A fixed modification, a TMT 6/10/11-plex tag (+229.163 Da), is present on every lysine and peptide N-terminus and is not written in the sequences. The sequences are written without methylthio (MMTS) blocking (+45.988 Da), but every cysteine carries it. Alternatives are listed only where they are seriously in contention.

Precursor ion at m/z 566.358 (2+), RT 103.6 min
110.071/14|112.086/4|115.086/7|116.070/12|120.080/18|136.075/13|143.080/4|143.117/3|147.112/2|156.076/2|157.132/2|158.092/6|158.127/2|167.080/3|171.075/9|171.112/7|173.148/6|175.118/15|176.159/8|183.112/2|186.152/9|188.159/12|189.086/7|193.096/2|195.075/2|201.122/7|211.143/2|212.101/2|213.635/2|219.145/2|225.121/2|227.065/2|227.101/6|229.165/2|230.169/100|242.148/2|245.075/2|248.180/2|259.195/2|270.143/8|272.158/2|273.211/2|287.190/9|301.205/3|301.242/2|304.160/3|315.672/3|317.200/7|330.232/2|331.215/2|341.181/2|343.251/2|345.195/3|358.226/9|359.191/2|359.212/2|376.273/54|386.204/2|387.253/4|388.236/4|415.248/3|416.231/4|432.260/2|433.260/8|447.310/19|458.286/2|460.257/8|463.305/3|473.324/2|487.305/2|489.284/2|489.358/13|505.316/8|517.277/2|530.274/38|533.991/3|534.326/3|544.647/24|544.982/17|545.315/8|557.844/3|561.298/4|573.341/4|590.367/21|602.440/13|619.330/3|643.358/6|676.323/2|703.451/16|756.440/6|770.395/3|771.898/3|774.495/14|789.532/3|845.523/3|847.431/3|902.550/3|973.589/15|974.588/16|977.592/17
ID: GGADLLK
Estimated probability: 80%
Also possible: something else - 20%
Precursor neutral mass: 1130.701 Da
Ions assigned: 230.169 (cleaved tag), 259.195 (a1), 287.190 (b1), 376.273 (y1), 387.253 (a3), 415.248 (b3), 489.358 (y2), 530.274 (b4), 557.844 (precursor-NH3++), 602.440 (y3), 643.358 (b5), 756.440 (b6), 845.523 (y6)

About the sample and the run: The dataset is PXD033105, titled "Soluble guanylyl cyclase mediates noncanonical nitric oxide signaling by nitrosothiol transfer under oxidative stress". Species listed for the study: Mus musculus and Rattus norvegicus. Proteolysis: trypsin. Analysis was carried out on Q Exactive HF.